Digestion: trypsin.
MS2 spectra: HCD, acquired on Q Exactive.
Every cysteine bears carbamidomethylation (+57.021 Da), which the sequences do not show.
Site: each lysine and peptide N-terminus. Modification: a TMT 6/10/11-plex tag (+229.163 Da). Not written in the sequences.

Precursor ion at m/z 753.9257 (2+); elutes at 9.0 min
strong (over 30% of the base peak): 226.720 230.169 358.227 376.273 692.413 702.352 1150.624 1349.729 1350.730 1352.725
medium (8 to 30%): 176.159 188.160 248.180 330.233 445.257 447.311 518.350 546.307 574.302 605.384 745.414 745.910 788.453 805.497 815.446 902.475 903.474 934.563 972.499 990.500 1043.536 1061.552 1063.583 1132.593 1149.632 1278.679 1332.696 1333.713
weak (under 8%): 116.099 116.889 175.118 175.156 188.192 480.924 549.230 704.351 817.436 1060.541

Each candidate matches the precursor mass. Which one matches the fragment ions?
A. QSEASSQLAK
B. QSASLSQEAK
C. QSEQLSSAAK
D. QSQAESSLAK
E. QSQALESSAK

C, i.e. QSEQLSSAAK. Tally of matched b and y ions: 7 for A, 6 for B, 14 for C, 7 for D and 7 for E.

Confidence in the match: high
What each peak is: 230.169 tag ion, 330.233 a1, 358.227 b1, 376.273 y1, 445.257 b2, 447.311 y2, 518.350 y3, 546.307 a3, 574.302 b3, 605.384 y4, 692.413 y5, 702.352 b4, 745.414 parent-NH3++, 745.910 parent-NH3++ iso1, 805.497 y6, 815.446 b5, 902.475 b6, 972.499 b7-NH3, 1043.536 b8-NH3, 1060.541 b8, 1132.593 y9-NH3, 1149.632 y9